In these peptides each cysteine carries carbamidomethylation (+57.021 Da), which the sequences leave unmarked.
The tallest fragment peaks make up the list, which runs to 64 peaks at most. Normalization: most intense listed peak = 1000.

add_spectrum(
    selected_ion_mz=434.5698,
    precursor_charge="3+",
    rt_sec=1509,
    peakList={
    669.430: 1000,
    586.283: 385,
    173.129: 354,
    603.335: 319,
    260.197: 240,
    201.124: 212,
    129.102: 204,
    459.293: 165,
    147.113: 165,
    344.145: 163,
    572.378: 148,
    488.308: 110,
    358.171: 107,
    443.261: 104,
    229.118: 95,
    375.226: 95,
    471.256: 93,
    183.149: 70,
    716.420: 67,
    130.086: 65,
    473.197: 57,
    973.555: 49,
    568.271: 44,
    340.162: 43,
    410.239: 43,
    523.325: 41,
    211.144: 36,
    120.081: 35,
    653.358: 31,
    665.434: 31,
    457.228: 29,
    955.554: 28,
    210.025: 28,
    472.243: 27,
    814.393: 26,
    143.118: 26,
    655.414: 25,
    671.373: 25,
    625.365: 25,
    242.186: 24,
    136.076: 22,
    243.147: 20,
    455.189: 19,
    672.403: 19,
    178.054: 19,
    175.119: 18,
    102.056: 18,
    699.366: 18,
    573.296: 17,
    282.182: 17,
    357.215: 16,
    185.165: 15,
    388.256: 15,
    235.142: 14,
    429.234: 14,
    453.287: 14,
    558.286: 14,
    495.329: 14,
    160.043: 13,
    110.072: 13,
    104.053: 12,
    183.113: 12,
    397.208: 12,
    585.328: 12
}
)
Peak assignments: no assignments
Best hit: unknown

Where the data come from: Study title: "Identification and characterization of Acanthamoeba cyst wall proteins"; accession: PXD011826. The sample was prepared from Acanthamoeba castellanii str. Neff. Conditions of this sample: strain: Neff; material: purified mature cyst walls. Digested with trypsin.